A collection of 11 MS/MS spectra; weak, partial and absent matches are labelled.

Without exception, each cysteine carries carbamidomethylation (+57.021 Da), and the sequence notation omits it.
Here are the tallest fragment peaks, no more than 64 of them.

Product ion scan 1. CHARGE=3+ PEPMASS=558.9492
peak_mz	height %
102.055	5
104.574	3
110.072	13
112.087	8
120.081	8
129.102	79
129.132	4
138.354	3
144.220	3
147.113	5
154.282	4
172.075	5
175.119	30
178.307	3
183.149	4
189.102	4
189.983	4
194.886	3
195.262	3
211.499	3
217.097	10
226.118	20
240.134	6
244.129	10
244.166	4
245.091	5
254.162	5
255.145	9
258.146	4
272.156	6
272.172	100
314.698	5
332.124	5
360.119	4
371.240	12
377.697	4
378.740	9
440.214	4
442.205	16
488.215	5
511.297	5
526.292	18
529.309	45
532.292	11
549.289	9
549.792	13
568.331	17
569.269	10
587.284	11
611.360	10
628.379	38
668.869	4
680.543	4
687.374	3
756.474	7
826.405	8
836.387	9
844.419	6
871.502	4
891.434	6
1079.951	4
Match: no peptide assigned

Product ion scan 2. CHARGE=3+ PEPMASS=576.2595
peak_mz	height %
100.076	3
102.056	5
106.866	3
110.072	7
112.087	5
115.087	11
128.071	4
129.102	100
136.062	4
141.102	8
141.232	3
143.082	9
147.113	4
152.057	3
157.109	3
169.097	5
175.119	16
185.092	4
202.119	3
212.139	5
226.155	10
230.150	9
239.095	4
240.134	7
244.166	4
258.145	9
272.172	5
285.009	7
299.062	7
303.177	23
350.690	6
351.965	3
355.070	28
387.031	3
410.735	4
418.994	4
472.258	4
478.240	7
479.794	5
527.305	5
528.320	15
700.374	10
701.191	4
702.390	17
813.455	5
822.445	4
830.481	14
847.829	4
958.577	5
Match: no confident match

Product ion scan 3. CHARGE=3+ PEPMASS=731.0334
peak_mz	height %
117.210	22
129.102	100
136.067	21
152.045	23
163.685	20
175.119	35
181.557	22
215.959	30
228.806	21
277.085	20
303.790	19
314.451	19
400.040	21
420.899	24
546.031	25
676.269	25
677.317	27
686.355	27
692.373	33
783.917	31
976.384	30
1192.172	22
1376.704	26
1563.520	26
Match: no reliable match

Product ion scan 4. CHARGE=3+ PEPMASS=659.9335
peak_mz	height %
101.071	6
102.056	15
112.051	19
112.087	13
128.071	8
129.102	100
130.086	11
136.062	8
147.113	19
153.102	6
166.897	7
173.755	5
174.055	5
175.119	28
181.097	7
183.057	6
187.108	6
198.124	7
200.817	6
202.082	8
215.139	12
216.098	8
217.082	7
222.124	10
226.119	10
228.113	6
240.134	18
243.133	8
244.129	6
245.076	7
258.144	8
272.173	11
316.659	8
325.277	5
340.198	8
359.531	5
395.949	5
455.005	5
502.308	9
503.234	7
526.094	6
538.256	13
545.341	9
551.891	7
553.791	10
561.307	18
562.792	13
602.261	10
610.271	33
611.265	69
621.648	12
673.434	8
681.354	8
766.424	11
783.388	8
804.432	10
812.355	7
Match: unassigned

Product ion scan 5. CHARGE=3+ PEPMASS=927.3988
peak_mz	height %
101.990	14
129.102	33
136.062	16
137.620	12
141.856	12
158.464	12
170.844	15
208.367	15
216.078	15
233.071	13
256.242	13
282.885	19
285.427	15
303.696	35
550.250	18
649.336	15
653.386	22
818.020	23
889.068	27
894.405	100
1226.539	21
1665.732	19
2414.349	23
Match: no confident match

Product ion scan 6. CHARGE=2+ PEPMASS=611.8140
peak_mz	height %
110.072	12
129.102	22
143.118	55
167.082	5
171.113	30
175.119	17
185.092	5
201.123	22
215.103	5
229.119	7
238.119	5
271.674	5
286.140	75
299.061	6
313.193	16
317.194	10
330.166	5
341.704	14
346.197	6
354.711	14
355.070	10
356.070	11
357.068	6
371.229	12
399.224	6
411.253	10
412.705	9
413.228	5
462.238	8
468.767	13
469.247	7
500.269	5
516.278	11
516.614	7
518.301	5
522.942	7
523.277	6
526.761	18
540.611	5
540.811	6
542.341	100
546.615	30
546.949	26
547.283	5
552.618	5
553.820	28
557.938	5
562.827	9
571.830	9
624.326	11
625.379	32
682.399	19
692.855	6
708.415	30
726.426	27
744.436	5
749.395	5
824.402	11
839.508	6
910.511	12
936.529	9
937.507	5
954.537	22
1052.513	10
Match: AVDITT[Phospho]PKAAR
ID confidence: very strong
Not ruled out: n/a
Explained peaks: 175.119 (y1) | 317.194 (y3) | 542.341 (y5) | 271.674 (y5++) | 824.402 (y7) | 412.705 (y7++) | 469.247 (y8++) | 1052.513 (y9) | 526.761 (y9++) | 171.113 (b2) | 286.140 (b3) | 399.224 (b4) | 500.269 (b5) | 625.379 (y6-H3PO4) | 313.193 (y6-H3PO4++) | 726.426 (y7-H3PO4) | 839.508 (y8-H3PO4) | 954.537 (y9-H3PO4) | 143.118 (a2) | 371.229 (a4) | 562.827 (precursor-H3PO4++) | 201.123 (int. DI-CO) | 215.103 (int. VD) | 229.119 (int. DI) | 330.166 (int. DIT)

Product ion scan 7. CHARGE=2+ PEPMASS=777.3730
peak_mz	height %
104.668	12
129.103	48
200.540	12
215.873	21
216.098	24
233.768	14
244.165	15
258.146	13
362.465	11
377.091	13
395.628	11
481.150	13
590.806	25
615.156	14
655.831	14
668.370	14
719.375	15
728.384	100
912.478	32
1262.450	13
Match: unknown

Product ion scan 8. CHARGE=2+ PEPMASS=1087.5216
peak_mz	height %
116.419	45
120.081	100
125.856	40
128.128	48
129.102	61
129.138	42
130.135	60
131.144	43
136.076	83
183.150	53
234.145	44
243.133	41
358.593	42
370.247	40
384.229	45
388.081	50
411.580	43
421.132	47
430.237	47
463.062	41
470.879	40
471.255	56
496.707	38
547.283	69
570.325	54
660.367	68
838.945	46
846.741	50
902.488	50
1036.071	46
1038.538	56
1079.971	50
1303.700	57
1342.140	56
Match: unassigned

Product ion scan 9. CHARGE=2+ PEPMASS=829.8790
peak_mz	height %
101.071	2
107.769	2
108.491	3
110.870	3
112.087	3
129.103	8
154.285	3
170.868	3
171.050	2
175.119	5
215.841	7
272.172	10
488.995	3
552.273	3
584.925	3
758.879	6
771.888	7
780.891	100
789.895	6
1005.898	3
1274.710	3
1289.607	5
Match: no peptide assigned

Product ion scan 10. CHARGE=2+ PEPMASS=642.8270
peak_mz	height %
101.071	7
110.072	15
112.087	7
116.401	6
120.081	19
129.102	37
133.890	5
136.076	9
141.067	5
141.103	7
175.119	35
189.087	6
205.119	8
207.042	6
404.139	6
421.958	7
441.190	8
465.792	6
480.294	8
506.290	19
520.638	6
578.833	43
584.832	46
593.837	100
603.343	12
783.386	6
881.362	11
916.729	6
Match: no reliable match

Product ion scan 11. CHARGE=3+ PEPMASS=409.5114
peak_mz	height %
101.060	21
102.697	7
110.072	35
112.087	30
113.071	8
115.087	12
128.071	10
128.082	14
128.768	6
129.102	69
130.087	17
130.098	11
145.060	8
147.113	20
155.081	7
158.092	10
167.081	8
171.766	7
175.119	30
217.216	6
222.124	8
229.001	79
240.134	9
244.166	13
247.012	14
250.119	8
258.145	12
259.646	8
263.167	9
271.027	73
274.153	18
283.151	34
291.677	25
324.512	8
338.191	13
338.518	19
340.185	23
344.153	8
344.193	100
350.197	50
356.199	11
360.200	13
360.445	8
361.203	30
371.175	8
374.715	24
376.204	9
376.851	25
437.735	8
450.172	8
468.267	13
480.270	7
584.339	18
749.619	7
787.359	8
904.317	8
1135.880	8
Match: no peptide assigned

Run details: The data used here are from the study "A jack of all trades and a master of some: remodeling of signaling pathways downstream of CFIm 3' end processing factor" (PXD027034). Sample species: Homo sapiens. Acquisition instrument: Q Exactive HF.